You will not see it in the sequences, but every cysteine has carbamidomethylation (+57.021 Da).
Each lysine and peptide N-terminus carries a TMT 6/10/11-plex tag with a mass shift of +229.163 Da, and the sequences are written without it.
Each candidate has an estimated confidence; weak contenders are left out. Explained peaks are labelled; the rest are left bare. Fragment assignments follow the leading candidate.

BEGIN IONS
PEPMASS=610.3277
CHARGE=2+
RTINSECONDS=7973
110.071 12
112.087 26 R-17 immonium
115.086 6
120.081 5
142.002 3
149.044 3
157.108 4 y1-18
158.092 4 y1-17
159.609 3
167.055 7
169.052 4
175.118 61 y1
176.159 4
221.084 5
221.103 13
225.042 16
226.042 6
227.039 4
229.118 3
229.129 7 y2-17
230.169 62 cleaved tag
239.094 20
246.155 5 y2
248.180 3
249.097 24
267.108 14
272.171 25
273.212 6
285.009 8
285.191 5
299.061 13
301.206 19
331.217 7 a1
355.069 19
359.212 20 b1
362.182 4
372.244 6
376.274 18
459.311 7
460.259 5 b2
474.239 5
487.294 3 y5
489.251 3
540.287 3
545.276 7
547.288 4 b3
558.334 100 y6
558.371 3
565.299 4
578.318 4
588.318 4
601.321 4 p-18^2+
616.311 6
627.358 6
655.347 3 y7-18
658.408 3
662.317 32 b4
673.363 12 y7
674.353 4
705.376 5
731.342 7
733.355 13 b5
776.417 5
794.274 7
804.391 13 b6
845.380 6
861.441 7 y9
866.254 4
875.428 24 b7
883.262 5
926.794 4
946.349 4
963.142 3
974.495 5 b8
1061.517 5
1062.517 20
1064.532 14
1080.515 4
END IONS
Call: ETSDAAAVAR
ID confidence: 99%
Modified residues: only the fixed ones | Chemical formula: C47[13C]4H87N14[15N]O19 | Error: +0.1 ppm | Explained intensity: 50% | Cleavages seen: 9 of 9 | Protein match: PF6 protein (CHLRE_10g434400v5, Q9ATK5) | Species: Chlamydomonas reinhardtii | Precursor neutral mass: 1218.641 Da | Stretches of unproven order: none

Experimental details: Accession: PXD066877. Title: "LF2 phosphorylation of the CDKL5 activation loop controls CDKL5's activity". Material from Chlamydomonas reinhardtii was analysed. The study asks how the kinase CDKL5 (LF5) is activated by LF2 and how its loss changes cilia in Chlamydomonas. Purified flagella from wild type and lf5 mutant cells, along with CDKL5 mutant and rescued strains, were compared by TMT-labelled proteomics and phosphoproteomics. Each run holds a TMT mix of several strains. Experimental condition: method: TMT 6-plex, Q Exactive Plus. The sample was digested using trypsin. Fragmentation by HCD.